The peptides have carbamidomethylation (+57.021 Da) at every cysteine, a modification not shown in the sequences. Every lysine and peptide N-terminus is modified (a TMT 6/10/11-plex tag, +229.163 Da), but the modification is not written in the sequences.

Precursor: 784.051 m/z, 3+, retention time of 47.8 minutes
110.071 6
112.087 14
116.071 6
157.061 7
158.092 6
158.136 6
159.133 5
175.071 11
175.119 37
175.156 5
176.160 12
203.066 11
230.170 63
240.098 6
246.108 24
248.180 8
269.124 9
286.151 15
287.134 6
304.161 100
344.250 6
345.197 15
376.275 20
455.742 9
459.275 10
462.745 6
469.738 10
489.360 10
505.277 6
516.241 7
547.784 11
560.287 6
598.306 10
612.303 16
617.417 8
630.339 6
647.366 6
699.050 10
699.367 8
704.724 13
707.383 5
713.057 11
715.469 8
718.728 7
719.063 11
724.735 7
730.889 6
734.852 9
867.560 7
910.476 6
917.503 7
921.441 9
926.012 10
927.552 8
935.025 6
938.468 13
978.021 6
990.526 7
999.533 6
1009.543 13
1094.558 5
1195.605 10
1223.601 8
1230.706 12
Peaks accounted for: y1 at 175.119; y2 at 304.161; y4 at 516.241; y8 at 1230.706; b1 at 345.197; b3 at 630.339; y1-NH3 at 158.092; y2-H2O at 286.151; y2-NH3 at 287.134; int. PFLK at 715.469; int. PFLKPD at 927.552; immonium R-NH3 at 112.087; cleaved tag at 230.170
Top candidate: DRES(+79.97)RS(+79.97)PFLKPDER
Confidence in the match: 0.99
Theoretical neutral mass: 2349.1285 Da
Intensity explained: 40%
Source protein: Splicing factor, arginine/serine-rich 19 (SCAF1, Q9H7N4)
Residues: 869-882
Species: Homo sapiens
Observed mass: 2349.131 Da
Residues the ladder does not order: R2-E3, S4-S6, P7-K10, P11-D12

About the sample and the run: Biological source: Homo sapiens. Experimental condition: strain: KKU-100; material: biliary tract cancer cells; extract: IMAC phosphopeptide enrichment. Proteolysis was carried out with trypsin. Instrument for these spectra: Q Exactive.